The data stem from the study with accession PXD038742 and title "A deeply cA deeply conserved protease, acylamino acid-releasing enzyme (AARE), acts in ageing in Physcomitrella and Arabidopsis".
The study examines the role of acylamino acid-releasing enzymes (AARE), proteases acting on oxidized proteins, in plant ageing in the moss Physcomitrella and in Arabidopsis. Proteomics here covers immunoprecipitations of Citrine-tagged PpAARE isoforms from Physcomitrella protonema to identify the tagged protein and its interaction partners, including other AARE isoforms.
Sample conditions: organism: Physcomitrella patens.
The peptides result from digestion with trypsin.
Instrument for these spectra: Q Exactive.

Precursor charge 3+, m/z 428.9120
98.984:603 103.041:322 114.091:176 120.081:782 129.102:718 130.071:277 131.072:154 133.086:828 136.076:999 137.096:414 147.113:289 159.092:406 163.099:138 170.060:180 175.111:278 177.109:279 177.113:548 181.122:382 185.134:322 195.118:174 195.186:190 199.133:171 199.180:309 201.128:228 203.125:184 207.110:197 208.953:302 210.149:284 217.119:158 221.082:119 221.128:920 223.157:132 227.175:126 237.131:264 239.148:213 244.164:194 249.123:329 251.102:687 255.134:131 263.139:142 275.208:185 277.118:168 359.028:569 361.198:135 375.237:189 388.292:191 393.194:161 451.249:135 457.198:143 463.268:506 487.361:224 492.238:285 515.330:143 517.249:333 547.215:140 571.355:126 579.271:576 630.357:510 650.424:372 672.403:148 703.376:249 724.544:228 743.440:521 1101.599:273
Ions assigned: immonium F (120.081), y1-H2O+ (129.102), immonium Y (136.076), y1+ (147.113), a2+ (221.128), b2+ (249.123), y2+ (275.208), y3+ (388.292), y4+ (487.361), y5+ (650.424)
Peptide: TFEASVYVLKK
Est. probability: 99%
Modifications: none; Chemical formula: C61H97N13O17; Precursor error: +1.3 ppm; Intensity explained: 25%; Bonds covered: 6 of 10; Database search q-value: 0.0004